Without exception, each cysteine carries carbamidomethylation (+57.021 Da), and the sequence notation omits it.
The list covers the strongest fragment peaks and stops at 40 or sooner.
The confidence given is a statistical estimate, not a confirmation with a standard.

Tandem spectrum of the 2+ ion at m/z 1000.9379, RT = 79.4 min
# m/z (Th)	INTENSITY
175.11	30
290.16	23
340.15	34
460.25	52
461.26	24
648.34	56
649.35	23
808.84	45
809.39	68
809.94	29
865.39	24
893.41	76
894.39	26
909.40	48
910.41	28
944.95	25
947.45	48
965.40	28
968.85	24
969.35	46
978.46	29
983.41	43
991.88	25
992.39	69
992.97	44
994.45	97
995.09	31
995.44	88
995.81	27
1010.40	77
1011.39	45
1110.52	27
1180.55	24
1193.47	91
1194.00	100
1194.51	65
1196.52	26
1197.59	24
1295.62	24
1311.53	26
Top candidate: LGGGMGSM(ox)NSVTGGMGMGLDR
Assignment confidence: 0.35
Other possibilities: LGGGMGSMNSVTGGM(ox)GMGLDR (prob. 0.30); LGGGM(ox)GSMNSVTGGMGMGLDR (prob. 0.20)
Peak annotations under the best match: {"175.11": "y1", "290.16": "y2", "460.25": "y4", "648.34": "y6", "893.41": "y9", "994.45": "y10", "1180.55": "y12", "992.39": "prec-H2O++", "649.35": "y6 M+1", "894.39": "y9 M+1"}

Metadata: This one is from Homo sapiens. Peptides were produced with trypsin as the protease. The spectra come from Orbitrap Fusion Lumos, and fragmentation was by HCD. MS2 resolution: low (0.5 m/z tolerance).